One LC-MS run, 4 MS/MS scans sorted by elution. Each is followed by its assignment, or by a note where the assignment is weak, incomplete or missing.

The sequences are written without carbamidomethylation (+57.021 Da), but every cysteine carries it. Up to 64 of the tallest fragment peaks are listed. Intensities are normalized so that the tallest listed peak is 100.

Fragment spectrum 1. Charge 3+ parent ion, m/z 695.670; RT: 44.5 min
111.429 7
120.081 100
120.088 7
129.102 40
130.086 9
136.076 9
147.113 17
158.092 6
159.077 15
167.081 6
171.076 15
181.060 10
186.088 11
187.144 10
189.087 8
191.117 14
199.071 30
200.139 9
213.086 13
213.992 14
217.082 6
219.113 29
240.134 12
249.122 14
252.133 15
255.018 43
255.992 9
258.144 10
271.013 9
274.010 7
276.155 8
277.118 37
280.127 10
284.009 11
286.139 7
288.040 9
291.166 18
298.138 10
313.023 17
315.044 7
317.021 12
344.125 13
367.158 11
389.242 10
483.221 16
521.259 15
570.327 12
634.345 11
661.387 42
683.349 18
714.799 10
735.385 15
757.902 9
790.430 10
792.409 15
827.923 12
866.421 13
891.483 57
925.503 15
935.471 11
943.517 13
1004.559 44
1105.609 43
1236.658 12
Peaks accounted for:
y1 +K 147.113
y2 +E 276.155
y3 +L 389.242
y6 +GSK 661.387
y7 +E 790.430
y8 +T 891.483
y9 +L 1004.559
y10 +T 1105.609
y11 +M 1236.658
y12^2 +E 683.349
y14^2 +AF 792.409
y15^2 +A 827.923
b2 +ES 217.082
y1-H2O 129.102
y1-NH3 130.086
y2-H2O 258.144
b2-H2O 199.071
b3-H2O 298.138
a2 189.087
internal-AF-CO 191.117
internal-AF 219.113
internal-FE-CO 249.122
internal-FE 277.118
internal-VN(deam)A 286.139
immonium F 120.081
Interpretation: ESVN(deam)AAFEMTLTEGSKLEK
ID confidence: medium
Close rivals: ESVNAAFEMTLTEGSKLEK with an M+1 precursor - very low
A deamidated peptide is hard to tell from a heavier isotope of the unmodified one.

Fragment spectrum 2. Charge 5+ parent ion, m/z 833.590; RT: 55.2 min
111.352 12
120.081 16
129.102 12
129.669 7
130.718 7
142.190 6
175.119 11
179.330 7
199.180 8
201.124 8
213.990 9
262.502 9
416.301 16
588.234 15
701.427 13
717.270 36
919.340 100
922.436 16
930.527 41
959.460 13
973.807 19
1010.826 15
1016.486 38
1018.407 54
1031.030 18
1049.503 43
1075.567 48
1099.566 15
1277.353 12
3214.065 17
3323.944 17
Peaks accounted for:
y1 +R 175.119
y3 +KL 416.301
y6 +LGD 701.427
y9 +MQD 1075.567
b5 588.234
b6 +E 717.270
b8 +SD 919.340
b9 +V 1018.407
internal-SL 201.124
immonium F 120.081
Interpretation: RDDSNESDVVESLDEIYHTGTFAQIHEMQDLGDKLR with an M+1 precursor
ID confidence: low

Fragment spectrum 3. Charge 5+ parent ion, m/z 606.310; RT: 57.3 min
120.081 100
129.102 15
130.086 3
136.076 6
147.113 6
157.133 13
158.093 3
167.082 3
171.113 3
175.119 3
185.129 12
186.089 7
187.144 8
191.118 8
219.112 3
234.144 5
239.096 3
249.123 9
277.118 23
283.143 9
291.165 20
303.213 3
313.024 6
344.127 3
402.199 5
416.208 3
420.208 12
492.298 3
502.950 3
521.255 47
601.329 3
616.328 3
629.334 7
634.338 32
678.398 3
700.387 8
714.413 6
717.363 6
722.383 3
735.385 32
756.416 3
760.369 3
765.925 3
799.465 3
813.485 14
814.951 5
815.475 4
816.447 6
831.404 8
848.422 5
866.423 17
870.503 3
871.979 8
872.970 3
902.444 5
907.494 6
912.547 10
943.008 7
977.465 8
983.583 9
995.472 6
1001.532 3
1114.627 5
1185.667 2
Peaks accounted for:
y1 +K 147.113
y2 +S 234.144
y3 +G 291.165
y4 +E 420.208
y5 +T 521.255
y6 +L 634.338
y7 +T 735.385
y8 +M 866.423
y9 +E 995.472
b2 +IA 185.129
b6 601.329
b7 +I 714.413
b8 +V 813.485
b9 +V 912.547
b10 +A 983.583
b10^2 492.298
b11 +M 1114.627
b12 +A 1185.667
b16^2 814.951
b17^2 +N 871.979
b18^2 +A 907.494
b19^2 +A 943.008
y1-H2O 129.102
y1-NH3 130.086
y4-H2O 402.199
y6-H2O 616.328
y8-H2O 848.422
y9-H2O 977.465
b15-H2O^2 756.416
a2 157.133
internal-NA-CO 158.093
internal-VA 171.113
internal-NA 186.089
internal-AF-CO 191.118
internal-AF 219.112
internal-FE-CO 249.123
internal-FE 277.118
immonium F 120.081
Interpretation: IASNSKIVVAMAKESVNAAFEMTLTEGSK with an M+1 precursor
ID confidence: fairly high

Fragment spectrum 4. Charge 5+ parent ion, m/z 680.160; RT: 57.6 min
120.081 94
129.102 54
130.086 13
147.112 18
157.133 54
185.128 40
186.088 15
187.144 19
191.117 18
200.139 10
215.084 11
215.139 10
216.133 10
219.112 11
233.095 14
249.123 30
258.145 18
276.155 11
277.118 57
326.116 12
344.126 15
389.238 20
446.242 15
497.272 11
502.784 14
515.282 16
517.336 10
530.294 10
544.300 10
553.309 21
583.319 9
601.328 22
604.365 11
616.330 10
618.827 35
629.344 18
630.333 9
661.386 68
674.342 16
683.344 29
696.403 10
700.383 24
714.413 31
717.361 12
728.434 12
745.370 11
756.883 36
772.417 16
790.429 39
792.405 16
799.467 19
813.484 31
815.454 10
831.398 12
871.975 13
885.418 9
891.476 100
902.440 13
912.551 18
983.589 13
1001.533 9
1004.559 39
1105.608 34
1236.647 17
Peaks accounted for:
y1 +K 147.112
y2 +E 276.155
y3 +L 389.238
y4 +K 517.336
y5 +S 604.365
y6 +G 661.386
y7 +E 790.429
y8 +T 891.476
y8^2 446.242
y9 +L 1004.559
y9^2 502.784
y10 +T 1105.608
y10^2 553.309
y11 +M 1236.647
y11^2 618.827
y12^2 +E 683.344
y13^2 +F 756.883
y14^2 +A 792.405
b2 +IA 185.128
b6 601.328
b7 +I 714.413
b8 +V 813.484
b9 +V 912.551
b10 +A 983.589
b17^2 871.975
y1-H2O 129.102
y1-NH3 130.086
y2-H2O 258.145
y7-H2O 772.417
y10-H2O^2 544.300
y12-H2O^2 674.342
b6-H2O 583.319
b7-H2O 696.403
a2 157.133
internal-NA 186.088
internal-TL-CO 187.144
internal-AF-CO 191.117
internal-AK 200.139
internal-MT-H2O 215.084
internal-TL 215.139
internal-SK 216.133
internal-AF 219.112
internal-MT 233.095
internal-FE-CO 249.123
internal-FE 277.118
immonium F 120.081
Interpretation: IASNSKIVVAMAKESVNAAFEMTLTEGSKLEK
ID confidence: high

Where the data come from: The sample comes from Homo sapiens. Proteolytic enzyme: trypsin. Fragmented by HCD.